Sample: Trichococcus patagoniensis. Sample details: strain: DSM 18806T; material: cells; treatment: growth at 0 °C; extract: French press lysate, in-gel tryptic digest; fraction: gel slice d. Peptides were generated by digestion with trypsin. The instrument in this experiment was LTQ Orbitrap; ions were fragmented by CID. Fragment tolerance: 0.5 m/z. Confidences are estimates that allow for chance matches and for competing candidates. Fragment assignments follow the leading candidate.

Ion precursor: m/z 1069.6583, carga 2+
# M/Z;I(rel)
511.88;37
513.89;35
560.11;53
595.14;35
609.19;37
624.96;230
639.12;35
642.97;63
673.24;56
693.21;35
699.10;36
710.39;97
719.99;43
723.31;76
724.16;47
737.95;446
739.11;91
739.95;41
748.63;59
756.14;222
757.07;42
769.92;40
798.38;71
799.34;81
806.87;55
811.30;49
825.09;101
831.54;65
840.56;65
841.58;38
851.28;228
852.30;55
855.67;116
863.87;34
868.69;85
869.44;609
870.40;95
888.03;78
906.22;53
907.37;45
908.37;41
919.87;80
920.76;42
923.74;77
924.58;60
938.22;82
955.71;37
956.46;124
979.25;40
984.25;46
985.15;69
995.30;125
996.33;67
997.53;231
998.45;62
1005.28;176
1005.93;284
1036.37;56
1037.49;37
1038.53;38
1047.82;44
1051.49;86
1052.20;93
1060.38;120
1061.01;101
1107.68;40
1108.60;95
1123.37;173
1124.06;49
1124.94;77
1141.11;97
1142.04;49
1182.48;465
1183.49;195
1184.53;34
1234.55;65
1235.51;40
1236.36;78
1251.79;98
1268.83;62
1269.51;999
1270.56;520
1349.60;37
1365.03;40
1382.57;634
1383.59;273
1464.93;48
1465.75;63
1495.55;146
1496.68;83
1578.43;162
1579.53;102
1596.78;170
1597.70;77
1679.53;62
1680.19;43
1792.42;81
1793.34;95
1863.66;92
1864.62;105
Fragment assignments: 560.11 [y5], 673.24 [y6], 869.44 [y8], 997.53 [y9], 1182.48 [y11], 1269.51 [y12], 1382.57 [y13], 1495.55 [y14], 1596.78 [y15], 855.67 [y16++], 919.87 [y17++], 642.97 [b6], 756.14 [b7], 956.46 [b9], 1465.75 [b14], 1578.43 [b15], 1679.53 [b16], 1863.66 [b18], 624.96 [b6-H2O], 737.95 [b7-H2O], 851.28 [b8-H2O], 938.22 [b9-H2O], 995.30 [b10-H2O], 1123.37 [b11-H2O], 1349.60 [b13-NH3], 1060.38 [prec-H2O++], 739.11 [b7-H2O isotope], 757.07 [b7 isotope], 870.40 [y8 isotope], 996.33 [b10-H2O isotope], 998.45 [y9 isotope], 1183.49 [y11 isotope], 1270.56 [y12 isotope], 1383.59 [y13 isotope], 1496.68 [y14 isotope], 1579.53 [b15 isotope], 1597.70 [y15 isotope], 1864.62 [b18 isotope]
Interpretation: AVEELTLISGQKPVITLAKK
Estimated confidence: 99%
PTMs: none
Elemental formula: C97H172N24O29
Calculated mass: 2137.2722 Da
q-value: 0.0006
Taxon: Trichococcus patagoniensis
Neutral mass: 2137.302 Da
Order not fixed by the main ion series: A1-E3, G10-Q11, P13-V14, L17-A18